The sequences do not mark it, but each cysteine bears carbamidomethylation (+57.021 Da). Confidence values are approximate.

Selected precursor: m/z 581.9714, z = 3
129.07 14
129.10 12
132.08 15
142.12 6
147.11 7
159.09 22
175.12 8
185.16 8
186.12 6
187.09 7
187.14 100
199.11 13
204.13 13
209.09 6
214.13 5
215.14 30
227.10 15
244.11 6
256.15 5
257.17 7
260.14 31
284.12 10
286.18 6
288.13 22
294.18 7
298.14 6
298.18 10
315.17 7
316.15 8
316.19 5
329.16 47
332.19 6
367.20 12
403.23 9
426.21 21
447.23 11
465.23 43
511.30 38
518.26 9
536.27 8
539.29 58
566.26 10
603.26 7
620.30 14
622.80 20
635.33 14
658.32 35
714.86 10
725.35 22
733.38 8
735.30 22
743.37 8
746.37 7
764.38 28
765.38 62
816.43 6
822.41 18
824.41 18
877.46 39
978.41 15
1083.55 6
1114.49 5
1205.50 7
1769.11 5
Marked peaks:
y1 175.12
y4 447.23
y9²⁺ 465.23
y11²⁺ 566.26
y12²⁺ 622.80
y13²⁺ 658.32
y14²⁺ 714.86
y15²⁺ 765.38
b2 215.14
b3 316.19
y11-NH3 1114.49
b3-H2O 298.18
a2 187.14
int. TIA 286.18
int. LSD-H2O 298.14
int. LSD 316.15
Matches:
#1 TITIALSDGGRPDNTGR - confident, 99%
Elemental formula: C71H122N24O27 | Monoisotopic mass: 1742.8911 Da | Mass error: +0.7 ppm | Share of listed intensity explained: 35% | Cleavages seen: 8 of 16 | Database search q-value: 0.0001 | From protein: Alanine--tRNA ligase (AARS, A0A671VHR4) | Position in protein: 312-328 | Organism: Sparus aurata | Precursor neutral mass: 1742.892 Da | Order taken from the database: T1-I2, S7-D8, G9-D13, N14-G16
Likely interfering peptide: RGDPIPEGWGCDAQGK, charge 3, m/z 581.60; its peaks: y1 147.11, y2 204.13, b2 214.13, b3 329.16, y3 332.19, y4 403.23, b4 426.21, y5 518.26, b5 539.29, y7 735.30, b8 822.41, y9 978.41

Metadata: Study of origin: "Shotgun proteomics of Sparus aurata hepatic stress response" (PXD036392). Organism(s): Sparus aurata. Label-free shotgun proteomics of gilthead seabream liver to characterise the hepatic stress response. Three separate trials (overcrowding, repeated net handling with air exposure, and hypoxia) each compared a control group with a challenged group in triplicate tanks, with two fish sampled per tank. Experimental condition: material: liver; trial: overcrowding; time: 54 days. The peptides result from digestion with trypsin. Note that the instrument was Q Exactive.